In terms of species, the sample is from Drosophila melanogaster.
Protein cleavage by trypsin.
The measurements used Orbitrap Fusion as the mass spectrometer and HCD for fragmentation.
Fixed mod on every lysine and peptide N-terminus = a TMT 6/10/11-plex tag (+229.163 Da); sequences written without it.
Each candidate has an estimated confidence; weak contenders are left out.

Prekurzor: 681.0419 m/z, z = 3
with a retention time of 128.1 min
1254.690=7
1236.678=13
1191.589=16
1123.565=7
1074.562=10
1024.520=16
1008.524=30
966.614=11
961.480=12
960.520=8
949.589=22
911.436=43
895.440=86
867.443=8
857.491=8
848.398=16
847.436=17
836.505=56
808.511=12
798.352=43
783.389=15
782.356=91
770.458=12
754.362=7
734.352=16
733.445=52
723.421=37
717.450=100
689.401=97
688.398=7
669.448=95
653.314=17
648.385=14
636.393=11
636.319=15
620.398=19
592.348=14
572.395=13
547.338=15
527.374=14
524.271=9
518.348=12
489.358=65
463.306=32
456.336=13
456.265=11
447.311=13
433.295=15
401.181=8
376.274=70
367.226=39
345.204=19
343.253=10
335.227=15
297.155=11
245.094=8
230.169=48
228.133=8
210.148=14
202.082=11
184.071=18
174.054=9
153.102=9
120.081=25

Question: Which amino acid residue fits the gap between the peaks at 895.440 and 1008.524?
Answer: With a residue mass of 113.084, leucine or isoleucine (L/I) matches the gap of 113.084.

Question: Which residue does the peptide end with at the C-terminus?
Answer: Lysine (K)

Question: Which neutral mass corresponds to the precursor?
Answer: By the relation M = (m/z − 1.00728) × 3, M is 2040.104 Da.

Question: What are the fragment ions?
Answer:
230.169 → whole tag
335.227 → y(4)-CH4SO^2
367.226 → y(4)^2
376.274 → y(1)
489.358 → y(2)
524.271 → b(2)
572.395 → y(3)-CH4SO
636.393 → y(3)
653.314 → b(3)
669.448 → y(4)-CH4SO
733.445 → y(4)
754.362 → a(4)
782.356 → b(4)
867.443 → a(5)
895.440 → b(5)
1008.524 → b(6)
1191.589 → b(8)-H2O

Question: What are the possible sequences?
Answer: MYEELLNSVPM(+15.99)LK - firm

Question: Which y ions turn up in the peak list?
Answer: y1, y2, y3 and y4.

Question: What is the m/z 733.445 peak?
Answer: mz=733.445; ion=y(4); description=the last 4 residues (PMLK), charge 1+

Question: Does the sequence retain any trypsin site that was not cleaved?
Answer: Zero.

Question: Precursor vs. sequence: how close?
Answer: Compared with the calculated m/z (681.0420), the error amounts to -0.1 ppm.